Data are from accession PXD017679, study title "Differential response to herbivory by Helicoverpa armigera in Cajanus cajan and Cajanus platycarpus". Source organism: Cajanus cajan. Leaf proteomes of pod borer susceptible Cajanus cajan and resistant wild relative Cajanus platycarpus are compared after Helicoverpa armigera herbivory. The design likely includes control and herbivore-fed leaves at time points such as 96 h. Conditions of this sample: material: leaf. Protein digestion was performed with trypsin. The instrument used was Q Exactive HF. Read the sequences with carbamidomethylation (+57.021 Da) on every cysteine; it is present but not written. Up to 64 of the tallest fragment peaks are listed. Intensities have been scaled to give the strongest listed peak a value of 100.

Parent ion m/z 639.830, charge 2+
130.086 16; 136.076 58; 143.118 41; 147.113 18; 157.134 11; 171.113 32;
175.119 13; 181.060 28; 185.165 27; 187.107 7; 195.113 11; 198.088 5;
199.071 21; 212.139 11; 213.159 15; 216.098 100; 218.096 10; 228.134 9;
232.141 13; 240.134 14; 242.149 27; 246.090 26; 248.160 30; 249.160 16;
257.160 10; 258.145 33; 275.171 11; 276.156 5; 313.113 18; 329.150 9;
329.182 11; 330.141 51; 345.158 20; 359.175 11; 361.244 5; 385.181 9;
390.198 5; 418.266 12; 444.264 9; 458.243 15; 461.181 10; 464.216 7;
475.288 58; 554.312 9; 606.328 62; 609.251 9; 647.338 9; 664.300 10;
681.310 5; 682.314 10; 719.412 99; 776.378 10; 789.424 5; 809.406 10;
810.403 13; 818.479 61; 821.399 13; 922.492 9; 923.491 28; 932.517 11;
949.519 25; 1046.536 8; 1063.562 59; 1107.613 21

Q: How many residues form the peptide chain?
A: A total of 12 residues.

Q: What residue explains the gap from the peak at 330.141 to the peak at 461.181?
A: The distance between the peaks is 131.040, which fits the residue mass of methionine (M), 131.040.

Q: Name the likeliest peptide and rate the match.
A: SQNMVLMGGLTK
Match probability: 99%
Could also be: none in contention

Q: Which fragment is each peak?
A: 130.09 is y1-NH3, 143.12 is int GL-CO, 147.11 is y1, 171.11 is int GL, 185.17 is int VL-CO, 198.09 is b2-H2O, 199.07 is b2-NH3, 213.16 is int VL, 216.10 is b2, 218.10 is int NM-CO, 228.13 is int GGL, 246.09 is int NM, 248.16 is y2, 313.11 is b3-NH3, 329.18 is int GGLT, 330.14 is b3, 345.16 is int NMV, 359.18 is int LMGG, 361.24 is y3, 418.27 is y4, 458.24 is int NMVL, 461.18 is b4, 475.29 is y5, 606.33 is y6, 719.41 is y7, 818.48 is y8, 949.52 is y9, 1046.54 is y10-NH3, 1063.56 is y10

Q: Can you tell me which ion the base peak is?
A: At m/z 216.098: b2, corresponding to the first 2 residues (SQ), charge 1+.

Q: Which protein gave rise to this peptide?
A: NAD(P)H-quinone oxidoreductase subunit 5, chloroplastic (ndhF, A0A1D8DD80), residues 378 to 389.

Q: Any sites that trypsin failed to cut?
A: It has none.

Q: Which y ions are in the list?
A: y1, y2, y3, y4, y5, y6, y7, y8, y9 and y10.